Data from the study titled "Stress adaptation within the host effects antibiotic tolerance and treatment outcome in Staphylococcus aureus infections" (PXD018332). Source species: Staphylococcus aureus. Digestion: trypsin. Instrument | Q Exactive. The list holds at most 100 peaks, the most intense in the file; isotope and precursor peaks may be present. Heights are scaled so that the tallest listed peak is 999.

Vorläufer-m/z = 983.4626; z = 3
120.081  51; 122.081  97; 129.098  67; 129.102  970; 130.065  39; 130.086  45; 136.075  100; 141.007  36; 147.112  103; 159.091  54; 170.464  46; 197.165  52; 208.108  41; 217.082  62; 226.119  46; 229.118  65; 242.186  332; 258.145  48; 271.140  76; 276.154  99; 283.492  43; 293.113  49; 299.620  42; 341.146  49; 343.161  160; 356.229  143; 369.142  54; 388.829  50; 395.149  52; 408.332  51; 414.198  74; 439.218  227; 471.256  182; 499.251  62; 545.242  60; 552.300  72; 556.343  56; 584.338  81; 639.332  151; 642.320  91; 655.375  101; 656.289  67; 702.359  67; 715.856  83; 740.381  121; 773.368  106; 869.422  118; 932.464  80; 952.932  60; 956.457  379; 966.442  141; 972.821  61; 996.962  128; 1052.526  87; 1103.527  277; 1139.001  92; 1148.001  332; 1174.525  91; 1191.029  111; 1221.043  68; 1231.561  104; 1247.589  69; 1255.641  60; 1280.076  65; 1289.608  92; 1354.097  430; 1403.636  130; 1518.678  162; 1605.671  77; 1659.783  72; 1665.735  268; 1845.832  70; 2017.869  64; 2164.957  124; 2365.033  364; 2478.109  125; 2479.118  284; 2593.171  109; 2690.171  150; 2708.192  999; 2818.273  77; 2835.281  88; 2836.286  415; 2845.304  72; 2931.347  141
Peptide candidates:
  LKNDLAEFNTHFDNWFSETSLYEK (99%)
Calculated monoisotopic mass: 2947.3665 Da | Precursor error: -0.2 ppm | Matched intensity: 62% | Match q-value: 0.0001 | Residues the ladder does not order: N9-H11
Assignments: 120.081 is imm(F), 129.102 is y1-H2O, 130.086 is y1-NH3, 136.075 is imm(Y), 147.112 is y1, 159.091 is imm(W), 217.082 is int SE, 229.118 is int DL, 242.186 is b2, 258.145 is y2-H2O, 276.154 is y2, 293.113 is int YE, 343.161 is int NDL, 356.229 is b3, 414.198 is int NDLA, 439.218 is y3, 471.256 is b4, 552.300 is y4, 556.343 is a5, 584.338 is b5, 639.332 is y5, 642.320 is b11²⁺, 655.375 is b6, 715.856 is b12²⁺, 740.381 is y6, 773.368 is b13²⁺, 869.422 is y7, 956.457 is y8, 996.962 is b16²⁺, 1103.527 is y9, 1289.608 is y10, 1354.097 is y22²⁺, 1403.636 is y11, 1518.678 is y12, 1659.783 is b14, 1665.735 is y13, 1845.832 is b15, 2017.869 is y16, 2164.957 is y17, 2365.033 is y19, 2478.109 is y20, 2479.118 is y20 iso1, 2690.171 is y22-NH3, 2818.273 is y23-NH3, 2835.281 is y23